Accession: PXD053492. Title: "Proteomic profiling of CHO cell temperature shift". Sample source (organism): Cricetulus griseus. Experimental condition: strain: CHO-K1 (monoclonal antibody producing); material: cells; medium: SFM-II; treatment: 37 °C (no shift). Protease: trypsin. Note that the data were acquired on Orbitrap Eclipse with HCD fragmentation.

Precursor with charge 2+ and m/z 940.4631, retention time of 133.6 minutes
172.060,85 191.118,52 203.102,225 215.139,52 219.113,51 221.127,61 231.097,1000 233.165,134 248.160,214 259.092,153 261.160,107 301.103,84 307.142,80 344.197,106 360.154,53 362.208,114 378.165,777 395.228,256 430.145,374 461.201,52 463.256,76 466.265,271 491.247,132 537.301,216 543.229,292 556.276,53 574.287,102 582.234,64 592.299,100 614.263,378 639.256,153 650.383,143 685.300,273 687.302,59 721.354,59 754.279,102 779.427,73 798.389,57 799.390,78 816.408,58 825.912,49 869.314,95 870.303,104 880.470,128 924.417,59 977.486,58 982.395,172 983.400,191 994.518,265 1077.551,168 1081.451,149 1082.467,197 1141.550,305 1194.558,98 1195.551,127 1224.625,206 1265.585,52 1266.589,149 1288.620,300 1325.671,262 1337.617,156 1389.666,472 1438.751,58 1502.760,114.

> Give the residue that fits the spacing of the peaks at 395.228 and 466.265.
Difference 71.037, in line with alanine (A) (residue mass 71.037).

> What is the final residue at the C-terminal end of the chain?
Residue: lysine (K).

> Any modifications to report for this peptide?
Yes, oxidation on M7.

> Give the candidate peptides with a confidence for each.
TEFLTFM[+15.9949]NTELAAFTK (prob. 0.99)

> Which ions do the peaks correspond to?
y2 +TK (248.160) | y3 +F (395.228) | y4 +A (466.265) | y5 +A (537.301) | y6 +L (650.383) | y7 +E (779.427) | y8 +T (880.470) | y9 +N (994.518) | y10 +M[+15.9949] (1141.550) | y11 +F (1288.620) | y12 +T (1389.666) | y13 +L (1502.760) | b2 +TE (231.097) | b3 +F (378.165) | b4 +L (491.247) | b5 +T (592.299) | y9-17 (977.486) | y10-64 (1077.551) | y11-64 (1224.625) | y12-64 (1325.671) | y13-64 (1438.751) | y14-18^2 (816.408) | b3-18 (360.154) | b5-18 (574.287) | b6-18 (721.354) | a2 (203.102) | a4 (463.256) | int(AF-28) (191.118) | int(LT) (215.139) | int(AF) (219.113) | int(FL-28) (233.165) | int(FL) (261.160) | int(FLT-18) (344.197) | int(FLT) (362.208)

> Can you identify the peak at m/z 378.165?
That's b3 at m/z 378.165, in other words the first 3 residues (TEF), charge 1+.

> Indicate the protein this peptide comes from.
Protein S100 (H671_1g3381, A0A061II04), residues 34 to 49 (shared; other genes: 1).

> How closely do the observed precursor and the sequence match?
The computed m/z is 940.4610; the error is therefore +2.3 ppm.